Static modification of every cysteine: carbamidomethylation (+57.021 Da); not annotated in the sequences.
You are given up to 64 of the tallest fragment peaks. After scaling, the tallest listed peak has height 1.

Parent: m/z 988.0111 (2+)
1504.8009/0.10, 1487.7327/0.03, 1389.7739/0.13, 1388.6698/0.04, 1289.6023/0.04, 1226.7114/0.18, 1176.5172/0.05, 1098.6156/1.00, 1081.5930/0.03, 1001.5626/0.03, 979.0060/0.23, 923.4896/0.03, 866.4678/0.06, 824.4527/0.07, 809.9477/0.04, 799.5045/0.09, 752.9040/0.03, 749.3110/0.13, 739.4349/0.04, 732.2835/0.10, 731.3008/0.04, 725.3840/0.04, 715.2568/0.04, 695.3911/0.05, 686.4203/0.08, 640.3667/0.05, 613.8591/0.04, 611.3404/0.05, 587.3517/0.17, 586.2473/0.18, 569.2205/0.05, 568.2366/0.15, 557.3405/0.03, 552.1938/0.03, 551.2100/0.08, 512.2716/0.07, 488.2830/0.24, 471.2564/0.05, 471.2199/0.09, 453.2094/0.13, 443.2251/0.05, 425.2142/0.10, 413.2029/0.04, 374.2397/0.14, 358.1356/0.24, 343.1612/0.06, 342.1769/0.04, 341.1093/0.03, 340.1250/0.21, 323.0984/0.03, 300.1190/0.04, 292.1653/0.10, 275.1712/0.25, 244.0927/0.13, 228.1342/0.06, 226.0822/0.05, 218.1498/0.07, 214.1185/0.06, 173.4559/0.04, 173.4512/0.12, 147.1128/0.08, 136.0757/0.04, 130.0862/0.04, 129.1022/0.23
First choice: ENNLDYKPSDIVVNVGAK - 0.99
Modifications: none
Formula: C86H139N23O30
Precursor error: +0.9 ppm
Matched intensity: 89%
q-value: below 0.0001
From protein: Aspartate aminotransferase (aspC, A0AA86ALJ5)
Protein positions: 68-85
Species: Sulfurospirillum multivorans
Fragment assignments: 1098.6156 is y11, 275.1712 is y3, 488.2830 is y5, 358.1356 is b3, 129.1022 is y1-H2O, 979.0060 is precursor-H2O++, 340.1250 is b3-H2O, 1226.7114 is y12, 586.2473 is b5, 587.3517 is y6, 568.2366 is b5-H2O, 374.2397 is y4, 1389.7739 is y13, 453.2094 is b4-H2O, 244.0927 is b2, 749.3110 is b6, 292.1653 is internal YK, 1504.8009 is y14, 732.2835 is b6-NH3, 799.5045 is y8, 471.2199 is b4, 147.1128 is y1, 686.4203 is y7, 512.2716 is internal PSDIV, 218.1498 is y2, 343.1612 is internal NLD, 228.1342 is internal NL, 866.4678 is y16++, 214.1185 is internal VN, 1176.5172 is b10, 695.3911 is y13++, 226.0822 is b2-H2O, 569.2205 is b5-NH3, 471.2564 is y5-NH3, 443.2251 is a4, 611.3404 is internal PSDIVV, 413.2029 is internal PSDI, 1388.6698 is b12, 731.3008 is b6-H2O, 136.0757 is imm(Y), 342.1769 is internal NNL, 130.0862 is y1-NH3, 1289.6023 is b11, 613.8591 is y12++, 300.1190 is internal PSD, 341.1093 is b3-NH3, 1001.5626 is y10, 1081.5930 is y11-NH3, 923.4896 is y17++, 752.9040 is y14++, 1487.7327 is b13

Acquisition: Species listed for the study: Sulfurospirillum multivorans and Sulfurospirillum cavolei NBRC 109482. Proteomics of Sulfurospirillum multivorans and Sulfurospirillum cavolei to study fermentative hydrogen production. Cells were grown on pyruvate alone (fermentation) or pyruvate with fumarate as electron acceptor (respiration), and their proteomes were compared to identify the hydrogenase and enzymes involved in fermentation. Sample details: material: cells; extract: crude extract, short SDS gel cleanup. The protein sample was treated with trypsin for digestion. The fragmentation method was HCD, and the measurements were made on Orbitrap Fusion.